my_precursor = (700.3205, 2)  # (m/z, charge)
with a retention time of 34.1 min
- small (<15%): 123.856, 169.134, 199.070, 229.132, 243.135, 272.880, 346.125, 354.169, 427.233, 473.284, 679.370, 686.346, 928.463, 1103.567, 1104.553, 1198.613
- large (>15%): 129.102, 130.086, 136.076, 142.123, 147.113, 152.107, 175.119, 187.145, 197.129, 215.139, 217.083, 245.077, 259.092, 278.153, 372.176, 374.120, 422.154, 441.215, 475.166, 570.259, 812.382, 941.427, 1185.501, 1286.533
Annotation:
187.145 a2
215.139 b2
441.215 y3
147.113 y1
245.077 internal-DE
1185.501 y9
129.102 y1-H2O
570.259 y4
217.083 internal-TD
136.076 imm. Y
259.092 internal-EE
197.129 b2-H2O
812.382 y6
941.427 y7
1286.533 y10
374.120 internal-DEE
278.153 y2
130.086 y1-NH3
372.176 internal-EEI
475.166 internal-TDEE
422.154 internal-EEY
346.125 internal-TDE
243.135 internal-EI
199.070 internal-TD-H2O
Peptide matches:
1. LTDEEIEEYMK - near certain, 99%
Modifications: none | Formula: C60H94N12O24S | Calculated mass: 1398.6225 Da | Matched intensity: 76% | Backbone bonds with an ion: 8 of 10 | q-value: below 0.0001 | Precursor neutral mass: 1398.626 Da

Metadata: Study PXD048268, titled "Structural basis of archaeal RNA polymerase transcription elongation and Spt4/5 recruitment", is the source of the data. Source species: Pyrococcus furiosus. Sample details: material: His-tag affinity eluate from cell lysate; genotype: His-tagged rpoD (RNA polymerase subunit D); treatment: pulldown bait: His-tagged RNA polymerase; time: 12 hours growth; medium: half-strength SME with yeast extract, peptone, pyruvate; setting: 95 °C, anaerobic. The protein sample was treated with trypsin for digestion. Instrument = Q Exactive HF.